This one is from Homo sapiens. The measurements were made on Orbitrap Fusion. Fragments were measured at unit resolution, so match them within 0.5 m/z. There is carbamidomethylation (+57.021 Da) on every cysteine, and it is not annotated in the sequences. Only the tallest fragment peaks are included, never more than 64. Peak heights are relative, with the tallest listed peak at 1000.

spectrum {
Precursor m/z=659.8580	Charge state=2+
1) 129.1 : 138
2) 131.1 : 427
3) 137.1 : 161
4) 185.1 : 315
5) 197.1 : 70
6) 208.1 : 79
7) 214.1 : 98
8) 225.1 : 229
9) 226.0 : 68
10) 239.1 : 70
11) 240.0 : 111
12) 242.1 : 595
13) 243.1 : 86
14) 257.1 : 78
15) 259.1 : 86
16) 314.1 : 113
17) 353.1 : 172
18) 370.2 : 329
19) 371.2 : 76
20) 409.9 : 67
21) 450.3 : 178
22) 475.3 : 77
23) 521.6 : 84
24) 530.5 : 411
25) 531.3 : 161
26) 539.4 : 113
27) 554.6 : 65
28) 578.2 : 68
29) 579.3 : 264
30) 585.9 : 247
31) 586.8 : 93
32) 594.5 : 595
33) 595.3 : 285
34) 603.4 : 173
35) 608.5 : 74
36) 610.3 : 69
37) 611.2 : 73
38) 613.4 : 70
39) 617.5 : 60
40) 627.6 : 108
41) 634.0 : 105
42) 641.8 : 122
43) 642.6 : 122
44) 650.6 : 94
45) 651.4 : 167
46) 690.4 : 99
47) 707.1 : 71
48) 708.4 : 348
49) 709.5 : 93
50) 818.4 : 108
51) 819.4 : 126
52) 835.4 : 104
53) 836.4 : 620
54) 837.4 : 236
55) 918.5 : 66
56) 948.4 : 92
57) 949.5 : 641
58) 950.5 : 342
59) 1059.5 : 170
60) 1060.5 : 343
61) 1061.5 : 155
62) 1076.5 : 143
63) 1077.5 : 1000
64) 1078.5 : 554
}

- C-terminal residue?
  Arginine, R.

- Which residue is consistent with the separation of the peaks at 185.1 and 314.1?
  Observed difference: 129.0. Matching residue: glutamate (E). Residue mass: 129.0.

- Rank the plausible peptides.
  LQQLQEEK(+8)ER(+10) (confidence 99%)

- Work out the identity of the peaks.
  * 185.1 = y_1
* 214.1 = a_2
* 225.1 = b_2-17
* 242.1 = b_2
* 314.1 = y_2
* 353.1 = b_3-17
* 370.2 = b_3
* 371.2 = b_3+i
* 450.3 = y_3
* 475.3 = y_7(2+)
* 539.4 = y_8(2+)
* 579.3 = y_4
* 603.4 = y_9(2+)
* 611.2 = b_5
* 690.4 = y_5-18
* 708.4 = y_5
* 709.5 = y_5+i
* 818.4 = y_6-18
* 819.4 = y_6-17
* 836.4 = y_6
* 837.4 = y_6+i
* 949.5 = y_7
* 950.5 = y_7+i
* 1059.5 = y_8-18
* 1060.5 = y_8-17
* 1061.5 = y_8-17+i
* 1077.5 = y_8
* 1078.5 = y_8+i

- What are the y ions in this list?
  y1, y2, y3, y4, y5, y6, y7, y8 and y9.

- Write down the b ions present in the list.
  b2, b3 and b5.

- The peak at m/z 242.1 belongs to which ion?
  m/z 242.1 = b_2; the first 2 residues (LQ), charge 1+.